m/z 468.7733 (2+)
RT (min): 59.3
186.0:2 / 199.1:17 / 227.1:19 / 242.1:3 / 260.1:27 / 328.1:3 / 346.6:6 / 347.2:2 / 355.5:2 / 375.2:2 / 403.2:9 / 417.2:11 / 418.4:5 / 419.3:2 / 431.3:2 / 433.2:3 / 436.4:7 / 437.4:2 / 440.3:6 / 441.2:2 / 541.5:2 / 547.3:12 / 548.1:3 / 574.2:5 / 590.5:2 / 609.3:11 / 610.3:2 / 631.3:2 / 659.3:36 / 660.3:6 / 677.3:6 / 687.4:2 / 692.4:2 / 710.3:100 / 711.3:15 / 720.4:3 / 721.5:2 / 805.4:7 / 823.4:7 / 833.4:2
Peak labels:
260.1: y2 +IK
375.2: y3 +D
609.3: y5 +YA
710.3: y6 +T
823.4: y7 +L
227.1: b2 +IL
328.1: b3 +T
677.3: b6 +YAD
242.1: y2-H2O
692.4: y6-H2O
805.4: y7-H2O
403.2: y7-H2O 2+
659.3: b6-H2O
199.1: a2
610.3: y5 isotope
711.3: y6 isotope
What it could be: {"ILTYADIK": "probable, 95%"}
Modified residues: none
Calculated mass: 935.5328 Da
Mass error: -0.8 ppm
Explained intensity: 75%
Bond coverage: 5 of 7
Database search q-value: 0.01
Observed mass: 935.532 Da
Residues whose order the peaks leave open: Y4-A5, I7-K8

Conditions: Species in the dataset: Mesomycoplasma hyopneumoniae 232 and Mycoplasma feriruminatoris. Recorded for this sample: strain: 232; material: cells; medium: Hayflick medium without glucose with 0.5% sodium pyruvate; time: 48 h growth. Proteolytic enzyme: trypsin. These are CID spectra acquired on LTQ Orbitrap Velos. Fragment tolerance: 0.5 m/z.